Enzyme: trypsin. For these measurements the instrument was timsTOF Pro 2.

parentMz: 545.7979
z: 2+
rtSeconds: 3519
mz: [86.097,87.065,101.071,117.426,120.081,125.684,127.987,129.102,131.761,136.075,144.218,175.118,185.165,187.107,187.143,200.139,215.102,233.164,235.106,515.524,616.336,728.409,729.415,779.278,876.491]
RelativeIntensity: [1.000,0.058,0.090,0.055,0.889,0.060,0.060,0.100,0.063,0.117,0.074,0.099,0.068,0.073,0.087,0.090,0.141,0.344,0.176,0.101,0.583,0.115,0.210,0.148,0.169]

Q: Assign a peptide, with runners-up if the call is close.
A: VDFLEAQLR 0.98

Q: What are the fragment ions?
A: 175.12 [y1], 616.34 [y5], 729.42 [y6], 876.49 [y7], 215.10 [b2], 187.11 [a2], 86.10 [imm(L/I)], 101.07 [imm(Q)], 120.08 [imm(F)]